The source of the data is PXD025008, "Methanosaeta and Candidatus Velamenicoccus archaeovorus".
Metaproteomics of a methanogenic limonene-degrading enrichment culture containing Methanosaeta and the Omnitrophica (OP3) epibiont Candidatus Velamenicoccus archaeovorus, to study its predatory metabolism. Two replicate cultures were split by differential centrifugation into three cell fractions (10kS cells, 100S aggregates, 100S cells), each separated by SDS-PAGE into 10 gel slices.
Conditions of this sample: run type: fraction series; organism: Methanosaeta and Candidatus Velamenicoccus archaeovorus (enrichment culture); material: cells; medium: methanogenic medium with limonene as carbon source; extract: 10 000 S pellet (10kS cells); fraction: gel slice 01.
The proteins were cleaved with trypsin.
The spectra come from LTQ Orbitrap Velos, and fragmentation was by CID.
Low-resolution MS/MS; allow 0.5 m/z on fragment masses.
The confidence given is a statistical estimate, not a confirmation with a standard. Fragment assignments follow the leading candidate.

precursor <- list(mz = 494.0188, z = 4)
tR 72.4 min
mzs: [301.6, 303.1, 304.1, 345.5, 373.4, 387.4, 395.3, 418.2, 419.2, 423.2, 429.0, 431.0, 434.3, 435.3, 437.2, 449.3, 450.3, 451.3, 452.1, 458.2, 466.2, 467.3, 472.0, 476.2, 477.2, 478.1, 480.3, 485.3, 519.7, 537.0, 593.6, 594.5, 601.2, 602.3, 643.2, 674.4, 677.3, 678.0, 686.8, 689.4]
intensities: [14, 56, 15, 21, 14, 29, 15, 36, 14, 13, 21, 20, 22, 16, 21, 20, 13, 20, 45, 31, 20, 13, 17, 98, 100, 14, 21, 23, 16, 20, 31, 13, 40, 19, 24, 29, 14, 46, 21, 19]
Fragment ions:
303.1	y2
418.2	y3
602.3	y5
689.4	y6
601.2	y11^2+
674.4	b6
387.4	b7^2+
480.3	b9^2+
537.0	b10^2+
593.6	b11^2+
419.2	y3 M+1
Candidates, best first:
#1 DTKEEAVSVLLVSIADQR - 99%
PTMs: none; Chemical formula: C84H145N23O31; Calculated monoisotopic mass: 1972.0477 Da; Mass error: -0.8 ppm; Bond coverage: 9 of 17; Observed mass: 1972.046 Da; Order not shown by the fragments: D1-A6, S8-V9, I14-A15, Q17-R18